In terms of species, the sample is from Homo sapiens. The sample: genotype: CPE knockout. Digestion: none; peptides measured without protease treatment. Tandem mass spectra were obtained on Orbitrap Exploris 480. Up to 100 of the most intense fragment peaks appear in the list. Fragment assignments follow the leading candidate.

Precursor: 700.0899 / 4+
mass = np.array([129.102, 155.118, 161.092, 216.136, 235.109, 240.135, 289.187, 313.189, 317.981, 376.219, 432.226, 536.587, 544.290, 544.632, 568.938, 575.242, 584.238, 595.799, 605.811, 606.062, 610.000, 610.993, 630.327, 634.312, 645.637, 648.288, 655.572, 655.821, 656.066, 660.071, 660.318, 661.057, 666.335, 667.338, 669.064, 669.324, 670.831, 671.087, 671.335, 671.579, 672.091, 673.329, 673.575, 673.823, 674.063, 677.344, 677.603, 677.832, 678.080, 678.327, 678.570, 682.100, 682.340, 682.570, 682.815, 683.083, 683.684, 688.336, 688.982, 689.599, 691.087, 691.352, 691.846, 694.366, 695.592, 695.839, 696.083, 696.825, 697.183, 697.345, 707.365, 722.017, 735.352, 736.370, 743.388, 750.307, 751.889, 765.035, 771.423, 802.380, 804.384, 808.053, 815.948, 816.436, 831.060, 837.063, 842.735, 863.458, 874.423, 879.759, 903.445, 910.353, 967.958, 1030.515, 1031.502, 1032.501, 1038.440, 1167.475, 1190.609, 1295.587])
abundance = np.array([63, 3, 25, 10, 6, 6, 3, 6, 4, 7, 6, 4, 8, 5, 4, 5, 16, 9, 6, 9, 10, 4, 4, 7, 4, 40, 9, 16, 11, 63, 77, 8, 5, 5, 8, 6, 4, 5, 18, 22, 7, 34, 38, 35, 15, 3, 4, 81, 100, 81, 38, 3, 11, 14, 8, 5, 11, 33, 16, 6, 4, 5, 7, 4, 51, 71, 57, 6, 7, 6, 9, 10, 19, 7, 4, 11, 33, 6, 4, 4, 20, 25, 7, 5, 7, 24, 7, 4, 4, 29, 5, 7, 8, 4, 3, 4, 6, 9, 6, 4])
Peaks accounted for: 161.092 [y2 +AA]; 289.187 [y3 +K]; 376.219 [y4 +S]; 634.312 [y6 +EE]; 735.352 [y7 +T]; 863.458 [y8 +K]; 432.226 [y8^2]; 1190.609 [y11 +PTE]; 595.799 [y11^2]; 751.889 [y14^2 +PSK]; 815.948 [y15^2 +K]; 544.290 [y15^3]; 605.811 [y21^4]; 671.335 [y23^4 +FD]; 750.307 [b6]; 910.353 [b7 +C(cam)]; 1038.440 [b8 +K]; 1167.475 [b9 +E]; 584.238 [b9^2]; 1295.587 [b10 +K]; 648.288 [b10^2]; 696.825 [b11^2 +P]; 804.384 [b13^2 +SK]; 536.587 [b13^3]; 568.938 [b14^3 +P]; 903.445 [b15^2 +T]; 967.958 [b16^2 +E]; 645.637 [b16^3]; 688.336 [b17^3 +K]; 722.017 [b18^3 +T]; 765.035 [b19^3 +E]; 808.053 [b20^3 +E]; 837.063 [b21^3 +S]; 879.759 [b22^3 +K]; 694.366 [y13-H2O^2]; 743.388 [y14-NH3^2]; 575.242 [b9-H2O^2]; 235.109 [a2]; 695.592 [precursor-H2O^4]; 695.839 [precursor-NH3^4]; 313.189 [internal KPS]; 606.062 [y21^4 13C]; 671.579 [y23^4 13C]; 696.083 [precursor-NH3^4 13C]
Plausible peptides:
1. DFDRSEC(cam)KEKPSKPTEKTEESKAA, probability 99%
PTMs: carbamidomethylation on C7
Mass error: +2.5 ppm
Precursor neutral mass: 2796.330 Da